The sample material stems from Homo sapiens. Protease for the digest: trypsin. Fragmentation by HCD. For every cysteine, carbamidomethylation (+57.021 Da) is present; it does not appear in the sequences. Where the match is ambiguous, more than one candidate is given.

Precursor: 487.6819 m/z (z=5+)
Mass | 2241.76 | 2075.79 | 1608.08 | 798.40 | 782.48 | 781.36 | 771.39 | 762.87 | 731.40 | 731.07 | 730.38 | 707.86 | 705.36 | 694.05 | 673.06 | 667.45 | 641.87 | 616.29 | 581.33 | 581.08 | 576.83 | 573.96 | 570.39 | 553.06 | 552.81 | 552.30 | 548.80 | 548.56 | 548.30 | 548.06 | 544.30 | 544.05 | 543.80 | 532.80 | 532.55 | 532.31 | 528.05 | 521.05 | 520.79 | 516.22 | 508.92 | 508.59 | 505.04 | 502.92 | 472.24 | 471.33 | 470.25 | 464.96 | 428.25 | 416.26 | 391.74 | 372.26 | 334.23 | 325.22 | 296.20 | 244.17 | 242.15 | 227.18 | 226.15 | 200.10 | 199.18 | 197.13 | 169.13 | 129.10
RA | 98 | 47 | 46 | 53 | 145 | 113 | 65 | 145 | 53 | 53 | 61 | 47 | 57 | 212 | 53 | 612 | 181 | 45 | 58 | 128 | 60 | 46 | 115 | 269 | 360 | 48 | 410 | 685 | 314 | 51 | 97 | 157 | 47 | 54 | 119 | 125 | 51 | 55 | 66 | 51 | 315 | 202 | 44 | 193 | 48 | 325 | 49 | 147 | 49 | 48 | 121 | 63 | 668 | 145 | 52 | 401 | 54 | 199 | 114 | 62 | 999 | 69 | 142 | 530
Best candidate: LIQTM[+15.9949]RPPAKPSTSKDPVVKPK
Posterior probability: 0.90
Modified residues: oxidation on M5 | Calculated mass: 2433.3778 Da | Precursor error: -1.9 ppm | Explained intensity: 51% | Bond coverage: 9 of 21 | Protein match: ATP-dependent RNA helicase DHX8 (DHX8, Q14562) | Location: 88-109 | Protein's organism: Homo sapiens | Observed mass: 2433.373 Da | Stretches of unproven order: T4-K10, P11-K15, P21-K22
Marked peaks:
- 244.17: y2 +PK
- 372.26: y3 +K
- 471.33: y4 +V
- 570.39: y5 +V
- 667.45: y6 +P
- 334.23: y6++
- 782.48: y7 +D
- 391.74: y7++
- 641.87: y12++
- 428.25: y12+++
- 694.05: y19+++
- 227.18: b2 +LI
- 576.83: b10++
- 731.07: b20+++
- 129.10: y1-H2O
- 226.15: y2-H2O
- 199.18: a2
- 169.13: int(PV-CO)
- 197.13: int(PV)
- 242.15: int(IQ)
- 296.20: int(PVV)
- 325.22: int(VKP)
- 616.29: int(PSTSKD)